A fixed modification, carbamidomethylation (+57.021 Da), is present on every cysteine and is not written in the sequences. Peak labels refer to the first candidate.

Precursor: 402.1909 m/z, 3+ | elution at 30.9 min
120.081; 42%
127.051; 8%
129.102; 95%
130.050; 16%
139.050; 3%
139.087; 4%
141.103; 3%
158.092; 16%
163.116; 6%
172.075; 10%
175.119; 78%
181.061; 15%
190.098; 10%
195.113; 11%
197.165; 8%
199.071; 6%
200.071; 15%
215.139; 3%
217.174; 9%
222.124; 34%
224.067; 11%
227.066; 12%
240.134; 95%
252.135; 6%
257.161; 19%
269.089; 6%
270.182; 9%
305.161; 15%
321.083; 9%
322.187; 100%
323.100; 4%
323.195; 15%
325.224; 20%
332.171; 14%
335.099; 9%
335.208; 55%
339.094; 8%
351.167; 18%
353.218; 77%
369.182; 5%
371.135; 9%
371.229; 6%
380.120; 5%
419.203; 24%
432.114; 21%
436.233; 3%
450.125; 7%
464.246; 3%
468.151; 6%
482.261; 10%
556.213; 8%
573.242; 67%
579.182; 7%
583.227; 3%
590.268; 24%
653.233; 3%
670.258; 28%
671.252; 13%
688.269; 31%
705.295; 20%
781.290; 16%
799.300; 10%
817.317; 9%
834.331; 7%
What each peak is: 175.119: y1 +R, 322.187: y2 +F, 436.233: y3 +N, 590.268: y5 +N[-17.0265]G, 705.295: y6 +D, 834.331: y7 +E, 371.229: b3 +EKI, 158.092: y1-NH3, 305.161: y2-NH3, 419.203: y3-NH3, 573.242: y5-NH3, 688.269: y6-NH3, 817.317: y7-NH3, 240.134: b2-H2O, 353.218: b3-H2O, 482.261: b4-H2O, 269.089: N[-17.0265]GN internal, 120.081: imm F
Candidate sequences:
1) EKIEDN[-17.0265]GNFR, tentative, 40%
2) EKIEDNGN[-17.0265]FR, doubtful, 35%
3) none of these, doubtful, 25%
The site of the modification is ambiguous.
Measured neutral mass: 1203.551 Da

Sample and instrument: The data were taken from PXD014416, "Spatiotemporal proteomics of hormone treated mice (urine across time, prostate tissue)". Species of origin: Mus musculus. Proteolysis was carried out with trypsin. Setup: Q Exactive, HCD.